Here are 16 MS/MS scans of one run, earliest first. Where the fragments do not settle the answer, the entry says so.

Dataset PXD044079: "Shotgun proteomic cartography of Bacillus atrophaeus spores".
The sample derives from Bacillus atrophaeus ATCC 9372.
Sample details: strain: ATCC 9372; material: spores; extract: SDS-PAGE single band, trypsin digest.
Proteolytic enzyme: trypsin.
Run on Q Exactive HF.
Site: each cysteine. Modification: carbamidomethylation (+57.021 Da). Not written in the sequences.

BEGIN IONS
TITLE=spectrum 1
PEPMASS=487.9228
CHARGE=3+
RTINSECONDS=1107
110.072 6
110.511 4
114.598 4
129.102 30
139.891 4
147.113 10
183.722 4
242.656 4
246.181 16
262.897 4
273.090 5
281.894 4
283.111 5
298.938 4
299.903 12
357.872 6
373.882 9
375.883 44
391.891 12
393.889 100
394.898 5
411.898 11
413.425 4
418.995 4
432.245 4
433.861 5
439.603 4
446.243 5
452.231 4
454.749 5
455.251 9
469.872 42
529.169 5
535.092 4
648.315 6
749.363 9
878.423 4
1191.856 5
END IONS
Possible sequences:
* KNNKDITSEADVK: probable
Elemental formula: C60H104N18O24; Backbone bonds with an ion: 5 of 12; Species: Bacillus atrophaeus
Peak labels: y(1)-H2O 129.102, y(1) 147.113, y(2) 246.181, y(4) 432.245, y(6) 648.315, y(7) 749.363

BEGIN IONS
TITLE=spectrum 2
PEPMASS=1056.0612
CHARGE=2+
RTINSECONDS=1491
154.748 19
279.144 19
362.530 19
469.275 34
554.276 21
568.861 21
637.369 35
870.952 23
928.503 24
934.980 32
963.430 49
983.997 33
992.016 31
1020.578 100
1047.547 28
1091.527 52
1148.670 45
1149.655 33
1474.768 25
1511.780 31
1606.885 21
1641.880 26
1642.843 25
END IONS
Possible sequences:
* KQDVEAYEKPSAKPAPQPK: probable
Elemental formula: C94H151N25O30; Backbone bonds with an ion: 5 of 18; Species: Bacillus atrophaeus
Peak labels: y(4) 469.275, y(6) 637.369, b(8) 963.430, y(18)++ 992.016, y(10) 1020.578, precursor-NH3++ 1047.547, b(9) 1091.527, y(11) 1148.670, b(13) 1474.768, b(15) 1642.843

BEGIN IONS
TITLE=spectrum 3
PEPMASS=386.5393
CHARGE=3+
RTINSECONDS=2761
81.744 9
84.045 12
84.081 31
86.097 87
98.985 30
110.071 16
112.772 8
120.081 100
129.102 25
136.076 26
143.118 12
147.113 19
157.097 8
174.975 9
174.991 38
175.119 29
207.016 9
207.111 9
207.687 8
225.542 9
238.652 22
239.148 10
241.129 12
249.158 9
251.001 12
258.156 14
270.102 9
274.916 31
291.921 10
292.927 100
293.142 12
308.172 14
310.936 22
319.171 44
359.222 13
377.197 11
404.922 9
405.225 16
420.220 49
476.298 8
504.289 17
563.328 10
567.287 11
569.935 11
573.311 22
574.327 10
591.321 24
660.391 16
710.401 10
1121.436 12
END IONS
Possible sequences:
* TRFVSFTGSR: confident
Elemental formula: C51H80N16O15; Backbone bonds with an ion: 7 of 9; Species: Bacillus atrophaeus
Peak labels: immonium F 120.081, y(1) 175.119, b(2)-NH3 241.129, b(2) 258.156, y(3) 319.171, y(7)++ 377.197, b(3) 405.225, y(4) 420.220, a(4) 476.298, b(4) 504.289, a(5) 563.328, y(5) 567.287, b(5)-H2O 573.311, b(5) 591.321

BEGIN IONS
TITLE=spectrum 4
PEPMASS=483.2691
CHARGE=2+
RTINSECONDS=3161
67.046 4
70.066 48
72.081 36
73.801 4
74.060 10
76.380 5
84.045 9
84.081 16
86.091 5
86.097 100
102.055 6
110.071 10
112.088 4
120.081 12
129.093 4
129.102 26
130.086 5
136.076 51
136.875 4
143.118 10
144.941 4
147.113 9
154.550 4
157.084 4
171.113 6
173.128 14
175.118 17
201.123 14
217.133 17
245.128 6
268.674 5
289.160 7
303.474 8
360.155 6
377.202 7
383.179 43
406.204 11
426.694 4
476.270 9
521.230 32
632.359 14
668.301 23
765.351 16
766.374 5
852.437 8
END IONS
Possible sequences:
* LGYGVVTEK: confident
Elemental formula: C44H72N10O14; Backbone bonds with an ion: 6 of 8; Species: Bacillus atrophaeus
Peak labels: immonium V 72.081, immonium T 74.060, immonium E-H2O 84.045, immonium K-NH3 84.081, immonium L/I 86.097, immonium E 102.055, y(1)-H2O 129.102, y(1)-NH3 130.086, immonium Y 136.076, a(2) 143.118, y(1) 147.113, b(2) 171.113, y(3) 377.202, y(4) 476.270, y(6) 632.359, y(8) 852.437

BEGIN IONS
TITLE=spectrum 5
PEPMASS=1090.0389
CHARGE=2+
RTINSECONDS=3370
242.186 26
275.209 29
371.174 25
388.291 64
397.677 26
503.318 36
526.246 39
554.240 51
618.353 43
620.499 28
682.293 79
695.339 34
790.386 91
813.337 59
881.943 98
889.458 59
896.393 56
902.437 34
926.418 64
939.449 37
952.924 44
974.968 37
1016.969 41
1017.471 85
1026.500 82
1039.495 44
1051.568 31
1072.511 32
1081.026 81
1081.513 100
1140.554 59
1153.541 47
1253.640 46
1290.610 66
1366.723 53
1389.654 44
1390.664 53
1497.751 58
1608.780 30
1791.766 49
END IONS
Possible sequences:
* MVADHQMLLNHVGDDDLKK: confident
Elemental formula: C92H151N27O30S2; Backbone bonds with an ion: 16 of 18; Species: Bacillus atrophaeus
Peak labels: internal LK 242.186, y(2) 275.209, y(3) 388.291, y(4) 503.318, b(5) 554.240, y(5) 618.353, b(6) 682.293, b(12)++ 695.339, y(7) 790.386, b(7) 813.337, y(15)++ 881.943, y(8) 889.458, b(16)++ 896.393, b(8) 926.418, y(16)++ 939.449, b(17)++ 952.924, y(17)++ 974.968, b(18)++ 1016.969, b(18)++ iso1 1017.471, y(9) 1026.500, b(9) 1039.495, precursor-H2O++ 1081.026, precursor-NH3++ 1081.513, y(10) 1140.554, b(10) 1153.541, y(11) 1253.640, b(11) 1290.610, y(12) 1366.723, b(12) 1389.654, b(12) iso1 1390.664, y(13) 1497.751, y(14)-NH3 1608.780, b(16) 1791.766

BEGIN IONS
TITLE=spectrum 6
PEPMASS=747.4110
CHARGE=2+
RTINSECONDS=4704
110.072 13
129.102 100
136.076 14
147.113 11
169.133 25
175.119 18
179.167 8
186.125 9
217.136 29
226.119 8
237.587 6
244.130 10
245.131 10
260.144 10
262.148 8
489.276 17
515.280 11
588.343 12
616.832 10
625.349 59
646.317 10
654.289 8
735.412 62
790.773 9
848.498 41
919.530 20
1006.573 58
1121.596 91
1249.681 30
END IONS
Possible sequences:
* LMKDSAIFVNISR: confident
Elemental formula: C66H112N18O19S; Backbone bonds with an ion: 10 of 12; Species: Bacillus atrophaeus
Peak labels: y(1) 175.119, a(2) 217.136, internal KD 244.130, b(2) 245.131, internal MK 260.144, y(2) 262.148, y(4) 489.276, y(5) 588.343, b(11)++ 616.832, y(11)++ 625.349, b(6) 646.317, y(6) 735.412, y(7) 848.498, y(8) 919.530, y(9) 1006.573, y(10) 1121.596, y(11) 1249.681

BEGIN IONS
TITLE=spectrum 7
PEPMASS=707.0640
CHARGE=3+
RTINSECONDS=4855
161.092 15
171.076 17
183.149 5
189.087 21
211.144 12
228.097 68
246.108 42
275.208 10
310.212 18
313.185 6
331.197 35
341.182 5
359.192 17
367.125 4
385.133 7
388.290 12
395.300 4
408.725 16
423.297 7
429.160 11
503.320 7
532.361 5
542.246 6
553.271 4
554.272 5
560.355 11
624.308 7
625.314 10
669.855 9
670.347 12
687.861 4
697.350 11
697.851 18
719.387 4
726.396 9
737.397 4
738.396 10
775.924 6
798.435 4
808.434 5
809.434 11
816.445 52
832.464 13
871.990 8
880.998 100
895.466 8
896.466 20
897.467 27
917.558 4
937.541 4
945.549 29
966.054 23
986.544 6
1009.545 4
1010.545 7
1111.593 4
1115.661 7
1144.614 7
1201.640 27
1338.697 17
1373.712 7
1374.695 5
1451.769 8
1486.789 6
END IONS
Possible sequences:
* STGLPLVLHGGTGIPTDDIKK: confident
Elemental formula: C94H159N25O30; Backbone bonds with an ion: 15 of 20; Species: Bacillus atrophaeus
Peak labels: a(2) 161.092, b(2)-H2O 171.076, internal LP-CO 183.149, b(2) 189.087, internal LP 211.144, b(3)-H2O 228.097, b(3) 246.108, y(2) 275.208, internal PLV 310.212, a(4) 331.197, b(4)-H2O 341.182, b(4) 359.192, y(3) 388.290, y(7)++ 408.725, internal LPLV 423.297, internal PTDD 429.160, y(4) 503.320, internal PTDDI 542.246, internal PLVLH 560.355, y(13)++ 669.855, y(6) 719.387, y(14)++ 726.396, y(15)++ 775.924, y(7)-H2O 798.435, y(7) 816.445, y(16)++ 832.464, y(17)-H2O++ 871.990, y(17)++ 880.998, y(18)++ 937.541, y(19)++ 966.054, y(9) 986.544, y(11) 1144.614, y(12) 1201.640, y(13) 1338.697, y(14) 1451.769

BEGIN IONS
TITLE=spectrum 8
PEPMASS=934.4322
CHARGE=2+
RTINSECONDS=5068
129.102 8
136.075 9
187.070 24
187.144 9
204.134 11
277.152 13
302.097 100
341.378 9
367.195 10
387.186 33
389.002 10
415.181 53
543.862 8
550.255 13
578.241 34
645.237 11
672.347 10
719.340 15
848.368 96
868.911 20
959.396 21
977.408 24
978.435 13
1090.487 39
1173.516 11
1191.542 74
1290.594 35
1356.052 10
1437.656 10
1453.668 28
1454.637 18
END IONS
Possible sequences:
* DADIYVTLEPCSHYGK: confident
Elemental formula: C82H122N20O28S; Backbone bonds with an ion: 10 of 15; Species: Bacillus atrophaeus
Peak labels: y(1)-H2O 129.102, immonium Y 136.075, b(2) 187.070, y(2) 204.134, internal IY 277.152, b(3) 302.097, y(3) 367.195, a(4) 387.186, b(4) 415.181, b(5) 578.241, internal PCSHY 645.237, y(7) 848.368, y(8)-H2O 959.396, y(8) 977.408, y(9) 1090.487, y(10)-H2O 1173.516, y(10) 1191.542, y(11) 1290.594, y(12) 1453.668

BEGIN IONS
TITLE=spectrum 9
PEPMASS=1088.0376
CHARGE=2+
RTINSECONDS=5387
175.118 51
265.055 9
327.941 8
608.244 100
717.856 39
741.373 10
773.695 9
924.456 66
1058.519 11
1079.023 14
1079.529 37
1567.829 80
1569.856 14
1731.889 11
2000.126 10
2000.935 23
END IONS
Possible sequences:
* LVDVAQDVIIRETDCGTDR: possible
Peak labels: y(1) 175.118, y(5) 608.244, y(12)++ 717.856, b(7) 741.373, y(16)++ 924.456, precursor-H2O++ 1079.023, precursor-NH3++ 1079.529, b(14) 1567.829, b(18) 2000.935

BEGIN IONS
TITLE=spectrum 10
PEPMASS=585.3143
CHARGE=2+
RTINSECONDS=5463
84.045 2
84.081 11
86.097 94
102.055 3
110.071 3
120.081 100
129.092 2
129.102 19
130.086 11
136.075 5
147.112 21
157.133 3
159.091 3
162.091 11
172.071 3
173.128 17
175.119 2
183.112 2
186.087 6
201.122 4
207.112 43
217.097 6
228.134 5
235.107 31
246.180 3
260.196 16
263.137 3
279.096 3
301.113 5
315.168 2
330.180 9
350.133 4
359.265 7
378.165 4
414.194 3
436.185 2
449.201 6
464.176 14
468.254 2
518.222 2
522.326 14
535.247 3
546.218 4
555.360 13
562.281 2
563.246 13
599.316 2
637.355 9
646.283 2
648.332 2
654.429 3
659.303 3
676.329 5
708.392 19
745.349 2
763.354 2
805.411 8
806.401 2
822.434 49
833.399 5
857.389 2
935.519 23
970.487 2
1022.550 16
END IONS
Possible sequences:
* FSINADYVIK: confident
Elemental formula: C55H84N12O16; Backbone bonds with an ion: 9 of 9; Species: Bacillus atrophaeus
Peak labels: immonium K-NH3 84.081, immonium L/I 86.097, immonium F 120.081, y(1)-H2O 129.102, y(1)-NH3 130.086, immonium Y 136.075, y(1) 147.112, internal SI-CO 173.128, internal SI-H2O 183.112, internal NA 186.087, internal SI 201.122, a(2) 207.112, b(2)-H2O 217.097, internal IN 228.134, b(2) 235.107, y(2) 260.196, internal YV 263.137, internal DY 279.096, internal NAD 301.113, internal SIN 315.168, b(3)-H2O 330.180, internal ADY 350.133, y(3) 359.265, internal DYV 378.165, internal ADYV 449.201, internal NADY 464.176, y(4) 522.326, y(5) 637.355, y(6) 708.392, y(7)-NH3 805.411, y(7) 822.434, y(8) 935.519, y(9) 1022.550
Probable second peptide in the scan: GGGDKLAEELKVPLLGR (3+, m/z 584.67): b(3) 172.071, y(1) 175.119, y(5) 555.360, b(7) 599.316, y(6) 654.429, b(10) 970.487

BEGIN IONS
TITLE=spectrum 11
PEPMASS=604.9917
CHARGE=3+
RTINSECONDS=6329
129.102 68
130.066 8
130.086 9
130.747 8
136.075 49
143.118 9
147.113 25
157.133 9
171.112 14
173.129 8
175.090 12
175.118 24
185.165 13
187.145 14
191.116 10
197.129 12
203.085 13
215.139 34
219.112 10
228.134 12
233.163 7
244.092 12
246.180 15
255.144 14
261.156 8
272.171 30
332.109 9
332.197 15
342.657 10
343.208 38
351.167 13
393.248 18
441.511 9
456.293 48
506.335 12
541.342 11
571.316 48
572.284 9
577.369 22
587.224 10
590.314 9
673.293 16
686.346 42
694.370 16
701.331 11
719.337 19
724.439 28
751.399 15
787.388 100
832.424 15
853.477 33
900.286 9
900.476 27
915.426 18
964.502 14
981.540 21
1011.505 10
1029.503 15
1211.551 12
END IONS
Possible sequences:
* LKDNM[+15.9949]TLQEFALFVK: confident
Elemental formula: C83H133N19O24S; Backbone bonds with an ion: 9 of 14; Species: Bacillus atrophaeus
Peak labels: y(1)-H2O 129.102, y(1)-NH3 130.086, y(1) 147.113, y(3)++ 197.129, y(2) 246.180, internal FAL 332.197, b(6)-H2O++ 351.167, y(3) 393.248, y(4) 506.335, y(5) 577.369, b(6)-H2O 701.331, b(6) 719.337, y(6) 724.439, b(7) 832.424, y(7) 853.477, y(8)-NH3 964.502, y(8) 981.540
Probable second peptide in the scan: MAVQDAGLEITDDIAPR (3+, m/z 605.64): y(1) 175.118, b(2) 203.085, y(2) 272.171, y(3) 343.208, y(4) 456.293, y(5) 571.316, b(7) 673.293, y(6) 686.346, y(7) 787.388, y(8) 900.476, b(9) 915.426

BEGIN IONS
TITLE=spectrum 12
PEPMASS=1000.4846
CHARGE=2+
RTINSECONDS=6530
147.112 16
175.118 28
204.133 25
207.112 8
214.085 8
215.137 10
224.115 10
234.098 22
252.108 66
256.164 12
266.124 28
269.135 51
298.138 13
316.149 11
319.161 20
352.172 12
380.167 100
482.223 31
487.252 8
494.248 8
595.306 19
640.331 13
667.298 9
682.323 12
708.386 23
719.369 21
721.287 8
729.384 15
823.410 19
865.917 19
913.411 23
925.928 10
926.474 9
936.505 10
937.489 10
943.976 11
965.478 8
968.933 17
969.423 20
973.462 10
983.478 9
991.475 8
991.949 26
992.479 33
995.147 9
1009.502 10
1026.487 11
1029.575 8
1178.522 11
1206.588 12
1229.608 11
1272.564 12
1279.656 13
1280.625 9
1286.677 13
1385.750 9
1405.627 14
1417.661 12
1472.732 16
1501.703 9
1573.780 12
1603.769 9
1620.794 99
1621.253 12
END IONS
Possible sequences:
* GGHQPEDETIIDLLYDGK: confident
Elemental formula: C87H134N22O32; Backbone bonds with an ion: 11 of 17; Species: Bacillus atrophaeus
Peak labels: y(1) 147.112, y(2) 204.133, internal TI 215.137, a(3) 224.115, b(3)-H2O 234.098, b(3) 252.108, internal HQ 266.124, y(3) 319.161, a(4) 352.172, b(4) 380.167, y(4) 482.223, y(5) 595.306, y(11)++ 640.331, y(6) 708.386, b(7) 721.287, y(7) 823.410, y(15)-H2O++ 865.917, y(8) 936.505, precursor-H2O++ 991.475, b(14)-NH3 1501.703, y(14)-NH3 1603.769, y(14) 1620.794

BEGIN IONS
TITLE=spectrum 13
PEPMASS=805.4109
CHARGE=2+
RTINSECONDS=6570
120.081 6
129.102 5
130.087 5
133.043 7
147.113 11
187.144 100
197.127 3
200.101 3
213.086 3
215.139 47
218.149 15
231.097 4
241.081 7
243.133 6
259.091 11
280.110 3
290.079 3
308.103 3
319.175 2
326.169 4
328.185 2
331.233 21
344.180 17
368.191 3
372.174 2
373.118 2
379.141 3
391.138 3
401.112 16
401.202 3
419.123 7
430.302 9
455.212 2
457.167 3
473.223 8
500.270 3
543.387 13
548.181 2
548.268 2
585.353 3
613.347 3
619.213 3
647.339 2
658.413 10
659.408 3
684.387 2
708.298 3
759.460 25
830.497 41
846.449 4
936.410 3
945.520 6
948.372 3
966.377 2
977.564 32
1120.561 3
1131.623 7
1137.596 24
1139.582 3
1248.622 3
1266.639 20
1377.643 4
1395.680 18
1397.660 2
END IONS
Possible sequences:
* TLEECFATDLVLAK: confident
Elemental formula: C71H116N16O24S; Backbone bonds with an ion: 12 of 13; Species: Bacillus atrophaeus
Peak labels: immonium F 120.081, y(1)-H2O 129.102, y(1)-NH3 130.087, immonium C(cam) 133.043, y(1) 147.113, a(2) 187.144, b(2)-H2O 197.127, b(2) 215.139, y(2) 218.149, internal EE-CO 231.097, internal EE-H2O 241.081, internal LE 243.133, internal EE 259.091, internal CF-CO 280.110, internal EC 290.079, internal CF 308.103, b(3)-H2O 326.169, internal DLV 328.185, y(3) 331.233, b(3) 344.180, internal LEE 372.174, internal CFA 379.141, internal EEC-H2O 401.112, internal ATDL 401.202, internal EEC 419.123, y(4) 430.302, b(4)-H2O 455.212, b(4) 473.223, y(5) 543.387, y(6) 658.413, y(7) 759.460, y(8) 830.497, y(9) 977.564, y(10)-NH3 1120.561, y(10) 1137.596, y(11)-H2O 1248.622, y(11) 1266.639, y(12) 1395.680

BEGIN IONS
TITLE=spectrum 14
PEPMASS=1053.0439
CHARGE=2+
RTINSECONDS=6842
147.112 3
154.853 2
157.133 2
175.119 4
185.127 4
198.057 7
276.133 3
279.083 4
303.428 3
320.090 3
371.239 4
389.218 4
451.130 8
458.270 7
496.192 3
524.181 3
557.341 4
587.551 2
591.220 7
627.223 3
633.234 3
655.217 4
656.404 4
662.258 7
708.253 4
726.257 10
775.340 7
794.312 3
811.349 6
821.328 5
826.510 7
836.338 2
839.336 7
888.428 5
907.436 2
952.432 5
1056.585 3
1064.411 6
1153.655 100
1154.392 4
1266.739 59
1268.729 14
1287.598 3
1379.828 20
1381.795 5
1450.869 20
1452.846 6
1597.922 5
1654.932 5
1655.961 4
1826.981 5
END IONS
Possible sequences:
* M[+15.9949]MGDGFAILPTEGIVVSPVR: possible
* MM[+15.9949]GDGFAILPTEGIVVSPVR: possible
Species: Bacillus atrophaeus
Peak labels (top candidate): internal AI-CO 157.133, y(1) 175.119, internal AI 185.127, internal GFA 276.133, b(2) 279.083, y(3) 371.239, internal GFAI 389.218, b(4) 451.130, y(4) 458.270, y(5) 557.341, b(6)-CH4SO 591.220, a(6) 627.223, b(6) 655.217, y(6) 656.404, b(7)-CH4SO 662.258, b(7)-H2O 708.253, b(7) 726.257, b(8)-CH4SO 775.340, a(8) 811.349, b(8)-H2O 821.328, y(8) 826.510, b(8) 839.336, b(9)-CH4SO 888.428, b(9) 952.432, y(10) 1056.585, y(11) 1153.655, y(12) 1266.739, y(13) 1379.828, y(14) 1450.869, y(15) 1597.922, y(16) 1654.932, y(18) 1826.981

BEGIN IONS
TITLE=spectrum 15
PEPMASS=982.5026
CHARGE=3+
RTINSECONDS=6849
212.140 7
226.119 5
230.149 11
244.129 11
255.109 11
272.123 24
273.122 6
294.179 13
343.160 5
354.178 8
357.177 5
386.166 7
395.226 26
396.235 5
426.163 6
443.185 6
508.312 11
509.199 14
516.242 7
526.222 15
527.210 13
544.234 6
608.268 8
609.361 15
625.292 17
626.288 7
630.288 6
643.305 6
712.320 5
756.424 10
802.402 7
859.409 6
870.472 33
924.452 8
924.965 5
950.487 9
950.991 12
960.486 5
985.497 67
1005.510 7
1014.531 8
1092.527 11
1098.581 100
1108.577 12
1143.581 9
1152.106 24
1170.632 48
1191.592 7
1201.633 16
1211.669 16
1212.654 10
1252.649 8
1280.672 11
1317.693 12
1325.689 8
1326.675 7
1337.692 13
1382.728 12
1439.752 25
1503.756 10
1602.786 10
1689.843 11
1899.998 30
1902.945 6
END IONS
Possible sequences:
* DGVNGTVSSTKPLSYGGNIIDNFTLTFK: confident
Elemental formula: C131H205N33O44; Backbone bonds with an ion: 23 of 27; Species: Bacillus atrophaeus
Peak labels: internal TK-H2O 212.140, internal TK 230.149, a(3) 244.129, b(3) 272.123, y(2) 294.179, internal IDN 343.160, b(4) 386.166, y(3) 395.226, b(5)-NH3 426.163, b(5) 443.185, y(4) 508.312, a(6) 516.242, b(6)-H2O 526.222, b(6)-NH3 527.210, b(6) 544.234, y(5) 609.361, b(7)-H2O 625.292, b(7)-NH3 626.288, b(7) 643.305, b(8)-H2O 712.320, y(6) 756.424, b(18)-NH3++ 859.409, y(7) 870.472, b(19)++ 924.452, y(17)++ 950.487, y(17)++ iso1 950.991, y(8) 985.497, y(18)++ 1014.531, y(9) 1098.581, y(20)++ 1108.577, b(12) 1143.581, y(21)++ 1152.106, y(22)++ 1201.633, y(10) 1211.669, y(24)++ 1280.672, y(11) 1325.689, b(26)++ 1326.675, y(25)++ 1337.692, y(12) 1382.728, y(13) 1439.752, y(14) 1602.786, y(15) 1689.843, y(17) 1899.998

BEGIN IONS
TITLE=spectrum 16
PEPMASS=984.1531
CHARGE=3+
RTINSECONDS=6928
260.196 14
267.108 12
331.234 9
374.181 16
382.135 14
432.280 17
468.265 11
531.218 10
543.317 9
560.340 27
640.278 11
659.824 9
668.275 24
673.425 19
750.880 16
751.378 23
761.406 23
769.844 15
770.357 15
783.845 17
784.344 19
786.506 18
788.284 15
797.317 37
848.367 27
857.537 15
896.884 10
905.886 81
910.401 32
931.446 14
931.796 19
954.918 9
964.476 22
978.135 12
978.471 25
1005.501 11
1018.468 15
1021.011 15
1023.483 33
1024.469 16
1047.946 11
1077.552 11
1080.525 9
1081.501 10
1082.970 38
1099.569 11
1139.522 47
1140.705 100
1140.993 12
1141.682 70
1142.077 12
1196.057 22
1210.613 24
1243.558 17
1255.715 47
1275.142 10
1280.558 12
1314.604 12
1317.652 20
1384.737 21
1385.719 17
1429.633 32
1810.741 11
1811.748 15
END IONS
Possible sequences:
* SAGWEHEIIGYADHEDPWALIQTALK: confident
Elemental formula: C135H196N34O41; Backbone bonds with an ion: 20 of 25; Species: Bacillus atrophaeus
Peak labels: y(2) 260.196, internal EH 267.108, y(3) 331.234, internal DHE 382.135, y(4) 432.280, b(5) 531.218, y(5)-NH3 543.317, y(5) 560.340, a(6) 640.278, b(6) 668.275, y(6) 673.425, y(13)++ 761.406, b(14)++ 783.845, b(14)++ iso1 784.344, y(7) 786.506, b(7) 797.317, b(15)++ 848.367, y(8) 857.537, b(16)-H2O++ 896.884, b(16)++ 905.886, b(8) 910.401, y(17)++ 964.476, precursor-H2O+++ 978.135, precursor-NH3+++ 978.471, y(18)++ 1021.011, b(9) 1023.483, y(19)++ 1077.552, b(10) 1080.525, b(19)++ 1082.970, b(20)++ 1139.522, y(20)++ 1142.077, b(21)++ 1196.057, y(21)++ 1210.613, b(11) 1243.558, y(11) 1255.715, y(22)++ 1275.142, b(12) 1314.604, y(12) 1384.737, b(13) 1429.633, b(16) 1810.741, b(16) iso1 1811.748